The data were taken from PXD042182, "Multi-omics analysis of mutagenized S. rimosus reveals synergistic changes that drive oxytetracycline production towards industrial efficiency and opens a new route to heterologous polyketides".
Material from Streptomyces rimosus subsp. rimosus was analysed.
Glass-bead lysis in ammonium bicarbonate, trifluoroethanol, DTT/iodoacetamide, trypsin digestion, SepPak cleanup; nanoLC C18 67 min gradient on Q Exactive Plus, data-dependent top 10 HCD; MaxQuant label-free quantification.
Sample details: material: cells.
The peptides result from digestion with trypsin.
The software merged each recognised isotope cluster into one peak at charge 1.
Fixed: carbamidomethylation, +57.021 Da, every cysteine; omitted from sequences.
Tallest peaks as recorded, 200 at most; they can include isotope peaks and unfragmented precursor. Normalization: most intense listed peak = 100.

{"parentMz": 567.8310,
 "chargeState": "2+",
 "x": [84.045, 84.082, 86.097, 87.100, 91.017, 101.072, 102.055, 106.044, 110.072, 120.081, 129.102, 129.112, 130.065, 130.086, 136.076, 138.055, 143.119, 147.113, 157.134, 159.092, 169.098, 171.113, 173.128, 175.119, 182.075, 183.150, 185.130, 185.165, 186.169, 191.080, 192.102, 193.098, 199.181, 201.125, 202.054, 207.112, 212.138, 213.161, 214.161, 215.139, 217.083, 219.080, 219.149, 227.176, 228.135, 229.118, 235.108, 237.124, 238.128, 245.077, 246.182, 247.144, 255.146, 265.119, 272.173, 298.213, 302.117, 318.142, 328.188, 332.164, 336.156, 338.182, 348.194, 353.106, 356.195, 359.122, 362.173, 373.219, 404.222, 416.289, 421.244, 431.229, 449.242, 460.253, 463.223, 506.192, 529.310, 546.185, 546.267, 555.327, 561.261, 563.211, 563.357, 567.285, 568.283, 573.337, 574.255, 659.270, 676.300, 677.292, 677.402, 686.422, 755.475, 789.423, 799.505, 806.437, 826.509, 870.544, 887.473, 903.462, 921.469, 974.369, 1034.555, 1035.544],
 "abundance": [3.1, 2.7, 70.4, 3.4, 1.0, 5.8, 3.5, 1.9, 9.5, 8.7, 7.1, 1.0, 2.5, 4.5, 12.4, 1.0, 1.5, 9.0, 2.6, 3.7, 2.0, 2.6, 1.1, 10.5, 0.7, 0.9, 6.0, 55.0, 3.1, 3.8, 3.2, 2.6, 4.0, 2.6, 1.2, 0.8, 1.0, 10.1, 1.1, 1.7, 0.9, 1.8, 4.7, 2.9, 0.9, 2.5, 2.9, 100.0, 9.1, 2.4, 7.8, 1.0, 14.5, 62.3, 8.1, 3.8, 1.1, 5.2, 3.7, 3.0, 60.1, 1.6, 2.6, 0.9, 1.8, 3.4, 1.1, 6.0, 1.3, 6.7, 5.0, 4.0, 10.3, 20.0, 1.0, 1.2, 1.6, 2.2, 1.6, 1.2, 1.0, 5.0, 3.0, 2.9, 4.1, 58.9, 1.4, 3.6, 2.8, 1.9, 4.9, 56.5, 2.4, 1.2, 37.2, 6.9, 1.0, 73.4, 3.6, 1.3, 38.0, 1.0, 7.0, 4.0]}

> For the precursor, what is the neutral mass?
The neutral mass is 1133.647 Da, from (m/z − 1.00728) × 2.

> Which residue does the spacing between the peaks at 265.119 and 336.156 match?
The peaks are 71.037 apart, matching alanine (A) with residue mass 71.037.

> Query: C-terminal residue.
Arginine, written R.

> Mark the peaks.
175.119 -> y1 +R | 272.173 -> y2 +P | 373.219 -> y3 +T | 460.253 -> y4 +S | 573.337 -> y5 +I | 686.422 -> y6 +I | 799.505 -> y7 +L | 870.544 -> y8 +A | 265.119 -> b2 +TY | 336.156 -> b3 +A | 449.242 -> b4 +L | 255.146 -> y2-17 | 356.195 -> y3-17 | 555.327 -> y5-18 | 318.142 -> b3-18 | 431.229 -> b4-18 | 237.124 -> a2 | 421.244 -> a4 | 157.134 -> int(AL-28) | 173.128 -> int(IS-28) | 185.130 -> int(AL) | 199.181 -> int(LI-28) | 201.125 -> int(IS) | 207.112 -> int(YA-28) | 227.176 -> int(LI) | 235.108 -> int(YA) | 298.213 -> int(ALI) | 348.194 -> int(YAL) | 86.097 -> Imm-L/I | 136.076 -> Imm-Y | 87.100 -> Imm-L/I isotope | 238.128 -> a2 isotope

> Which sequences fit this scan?
TYALIISTPR
Estimated confidence: 99%